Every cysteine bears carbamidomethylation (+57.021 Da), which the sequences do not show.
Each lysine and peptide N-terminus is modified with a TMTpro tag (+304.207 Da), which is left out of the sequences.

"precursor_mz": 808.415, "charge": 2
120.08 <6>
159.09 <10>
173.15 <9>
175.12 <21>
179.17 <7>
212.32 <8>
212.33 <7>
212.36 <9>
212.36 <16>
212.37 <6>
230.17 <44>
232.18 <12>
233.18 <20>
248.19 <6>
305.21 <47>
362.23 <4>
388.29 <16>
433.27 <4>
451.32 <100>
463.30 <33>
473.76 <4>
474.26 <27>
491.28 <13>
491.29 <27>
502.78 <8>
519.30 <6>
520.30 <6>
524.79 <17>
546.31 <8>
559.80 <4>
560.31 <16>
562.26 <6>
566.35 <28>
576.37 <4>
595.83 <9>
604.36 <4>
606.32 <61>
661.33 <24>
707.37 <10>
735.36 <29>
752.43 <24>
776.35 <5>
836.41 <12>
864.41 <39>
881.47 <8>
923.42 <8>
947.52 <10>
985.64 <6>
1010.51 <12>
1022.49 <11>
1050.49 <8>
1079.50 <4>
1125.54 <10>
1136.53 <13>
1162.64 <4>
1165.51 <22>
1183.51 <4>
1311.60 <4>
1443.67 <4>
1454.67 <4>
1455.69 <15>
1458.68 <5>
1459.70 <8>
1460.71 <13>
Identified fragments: 159.09 (W immonium), 305.21 (tag ion), 451.32 (y(1)), 463.30 (a(1)), 491.29 (b(1)), 566.35 (y(2)), 606.32 (b(2)), 707.37 (a(3)), 735.36 (b(3)), 752.43 (y(3)), 836.41 (a(4)), 864.41 (b(4)), 881.47 (y(4)), 1010.51 (y(5)), 1050.49 (b(5)), 1125.54 (y(6)), 1165.51 (b(6))
First choice: WDEEWDK
Confidence in the match: 99%
Theoretical neutral mass: 1614.8175 Da
Intensity explained: 51%
Backbone bonds with an ion: 6 of 6
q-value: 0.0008
Precursor neutral mass: 1614.815 Da
Another precursor seems to contribute: RGTGGVDTAAVGGVFDVSNADR (3+, m/z 809.08): 175.12 (y(1)), 562.26 (y(5)), 661.33 (y(6)), 776.35 (y(7)), 923.42 (y(8)), 947.52 (b(7)), 1022.49 (y(9)), 1136.53 (y(11))

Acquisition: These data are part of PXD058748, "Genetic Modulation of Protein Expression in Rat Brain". Organism of origin: Rattus norvegicus. Enzyme used for proteolysis: trypsin. The peptide ions were fragmented by HCD; the mass spectrometer was Orbitrap Fusion.